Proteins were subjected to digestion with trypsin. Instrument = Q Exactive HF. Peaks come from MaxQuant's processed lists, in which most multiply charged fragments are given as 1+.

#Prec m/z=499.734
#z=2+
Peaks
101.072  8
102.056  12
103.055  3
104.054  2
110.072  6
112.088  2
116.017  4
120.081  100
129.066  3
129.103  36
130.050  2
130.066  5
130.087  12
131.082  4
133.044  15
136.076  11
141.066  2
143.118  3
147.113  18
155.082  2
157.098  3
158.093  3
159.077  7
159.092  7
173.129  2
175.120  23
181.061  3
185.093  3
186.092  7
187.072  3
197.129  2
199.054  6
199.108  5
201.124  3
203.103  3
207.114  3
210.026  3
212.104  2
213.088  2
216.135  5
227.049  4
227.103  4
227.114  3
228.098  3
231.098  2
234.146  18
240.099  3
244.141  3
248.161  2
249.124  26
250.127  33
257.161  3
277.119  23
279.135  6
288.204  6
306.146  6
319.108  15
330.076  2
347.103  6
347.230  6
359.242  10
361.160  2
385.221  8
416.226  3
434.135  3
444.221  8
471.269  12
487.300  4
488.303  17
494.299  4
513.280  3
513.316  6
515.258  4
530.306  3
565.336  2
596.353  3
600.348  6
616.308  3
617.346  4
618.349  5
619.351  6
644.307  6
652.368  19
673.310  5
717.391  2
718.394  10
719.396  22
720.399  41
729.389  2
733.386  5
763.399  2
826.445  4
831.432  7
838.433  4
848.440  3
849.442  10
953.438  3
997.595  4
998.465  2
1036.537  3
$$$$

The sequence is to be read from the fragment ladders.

Charge 2+ and m/z 499.734 put the neutral mass of the precursor at 997.453 Da.

In the y series, reading runs from the C-terminus and begins at water plus a proton (19.018):
y1 147.113: +128.095 = K
y2 234.146: +87.033 = S
y3 347.230: +113.084 = L/I
y4 494.299: +147.069 = F
y5 565.336: +71.037 = A
y6 652.368: +87.032 = S
y7 838.433: +186.065 = E(+57.02)
Step from the last y ion to MH+: 160.03 = C(+57.02)

b ions: N-terminus first, starting mass one proton (1.007):
b2 347.103: +346.096 = tentatively C(+57.02) + W, order unknown
b3 434.135: +87.032 = S

The peptide assignment is C(cam)E(cam)SAFLSK, for which the calculated mass is 997.454 Da. The ladders do not distinguish L from I.

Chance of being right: 90%
Assignments:
y1: 147.11
y2: 234.15
y3: 347.23
y4: 494.30
y5: 565.34
y6: 652.37
y7: 838.43
b2: 347.10
b3: 434.14
y1-H2O: 129.10
y1-NH3: 130.09
y2-H2O: 216.14
a1: 133.04
a2: 319.11
precursor: 998.47
int SAF: 306.15
immonium F: 120.08